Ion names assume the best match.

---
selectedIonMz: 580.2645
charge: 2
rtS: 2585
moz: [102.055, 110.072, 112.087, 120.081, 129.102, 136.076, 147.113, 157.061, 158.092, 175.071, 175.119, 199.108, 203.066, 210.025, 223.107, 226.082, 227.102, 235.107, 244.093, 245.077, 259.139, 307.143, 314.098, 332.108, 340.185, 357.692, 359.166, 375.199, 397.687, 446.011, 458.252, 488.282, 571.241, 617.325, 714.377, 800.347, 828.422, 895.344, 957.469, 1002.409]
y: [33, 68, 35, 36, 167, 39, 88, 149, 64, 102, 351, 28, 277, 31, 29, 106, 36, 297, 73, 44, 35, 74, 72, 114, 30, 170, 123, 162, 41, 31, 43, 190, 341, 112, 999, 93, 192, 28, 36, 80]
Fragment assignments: 102.055 [imm E], 112.087 [imm R-NH3], 158.092 [y1-NH3], 175.071 [a2], 175.119 [y1], 199.108 [internal PE-CO], 203.066 [b2], 226.082 [internal EN-H2O], 227.102 [internal PE], 244.093 [internal EN], 245.077 [internal DE], 314.098 [b3-H2O], 332.108 [b3], 340.185 [internal PEI], 357.692 [y6^2], 375.199 [y3], 488.282 [y4], 617.325 [y5], 714.377 [y6], 828.422 [y7], 957.469 [y8]
Peptide call: SDENPEIAER
ID confidence: confident, 99%
PTMs: none | Molecular formula: C46H74N14O21 | Explained intensity: 64% | Bond coverage: 7 of 9

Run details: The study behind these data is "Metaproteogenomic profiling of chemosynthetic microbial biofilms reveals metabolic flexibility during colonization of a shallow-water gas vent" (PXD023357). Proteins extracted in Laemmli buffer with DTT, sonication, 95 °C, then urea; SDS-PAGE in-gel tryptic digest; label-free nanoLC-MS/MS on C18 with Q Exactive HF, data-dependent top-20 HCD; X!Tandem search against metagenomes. Experimental condition: organism: microbial mat metagenome (Epsilon- and Gammaproteobacteria); material: filamentous microbial biofilm; setting: shallow-water marine gas vent, about 3 m depth; extract: total protein, Laemmli buffer and urea, in-gel trypsin digest; method: label-free nanoLC-MS/MS, C18, Q Exactive HF, data-dependent acquisition. Proteins were cut into peptides with trypsin.